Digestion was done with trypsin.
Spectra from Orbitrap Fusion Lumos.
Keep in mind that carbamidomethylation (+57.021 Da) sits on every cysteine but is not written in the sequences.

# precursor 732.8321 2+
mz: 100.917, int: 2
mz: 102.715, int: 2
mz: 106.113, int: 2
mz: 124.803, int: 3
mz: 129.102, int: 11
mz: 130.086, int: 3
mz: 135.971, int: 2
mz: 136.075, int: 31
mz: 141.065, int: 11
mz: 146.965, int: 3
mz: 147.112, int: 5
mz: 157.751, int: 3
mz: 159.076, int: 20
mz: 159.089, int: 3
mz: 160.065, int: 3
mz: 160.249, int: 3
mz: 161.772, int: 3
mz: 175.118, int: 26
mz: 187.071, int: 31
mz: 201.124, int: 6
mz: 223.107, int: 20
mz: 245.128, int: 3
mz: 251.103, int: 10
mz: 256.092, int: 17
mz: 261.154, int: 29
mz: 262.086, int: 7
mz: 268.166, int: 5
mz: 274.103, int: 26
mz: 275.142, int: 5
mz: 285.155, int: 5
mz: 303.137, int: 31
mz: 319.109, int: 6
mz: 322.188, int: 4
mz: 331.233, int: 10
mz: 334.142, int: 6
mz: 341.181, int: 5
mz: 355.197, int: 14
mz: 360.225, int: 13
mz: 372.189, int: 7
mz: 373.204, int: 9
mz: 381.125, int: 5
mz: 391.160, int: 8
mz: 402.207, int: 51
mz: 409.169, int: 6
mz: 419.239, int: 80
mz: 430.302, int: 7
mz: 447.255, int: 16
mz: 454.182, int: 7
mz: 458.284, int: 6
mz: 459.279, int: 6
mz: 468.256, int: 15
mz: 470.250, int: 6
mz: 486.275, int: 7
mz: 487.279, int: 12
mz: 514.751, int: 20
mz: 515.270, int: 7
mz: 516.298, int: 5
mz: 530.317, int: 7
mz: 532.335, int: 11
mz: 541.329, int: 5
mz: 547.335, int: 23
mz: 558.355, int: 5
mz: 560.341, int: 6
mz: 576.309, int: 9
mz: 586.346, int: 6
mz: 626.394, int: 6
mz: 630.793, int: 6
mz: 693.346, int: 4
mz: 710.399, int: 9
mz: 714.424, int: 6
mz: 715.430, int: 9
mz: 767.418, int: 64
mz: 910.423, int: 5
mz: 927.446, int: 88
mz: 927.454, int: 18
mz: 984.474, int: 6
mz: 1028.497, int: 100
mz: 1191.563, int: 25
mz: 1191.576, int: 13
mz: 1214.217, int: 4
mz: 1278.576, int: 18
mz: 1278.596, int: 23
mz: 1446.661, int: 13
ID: GESYTCGYKPFR
ID confidence: 99%
Modifications: only the fixed ones | Calculated mass: 1463.6503 Da | Error: -0.5 ppm | Backbone bonds with an ion: 10 of 11 | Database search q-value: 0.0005 | Order not shown by the fragments: G1-E2
Ion assignments: 175.12 y1; 322.19 y2; 419.24 y3; 547.34 y4; 710.40 y5; 767.42 y6; 927.45 y7; 1028.50 y8; 514.75 y8^2+; 1191.56 y9; 1278.60 y10; 187.07 b2; 274.10 b3; 402.21 y3-NH3; 910.42 y7-NH3; 630.79 y10-H2O^2+; 256.09 b3-H2O; 159.08 a2; 223.11 internal SY-CO; 245.13 internal PF; 251.10 internal SY; 262.09 internal TC; 319.11 internal TCG; 381.13 internal CGY; 136.08 Imm-Y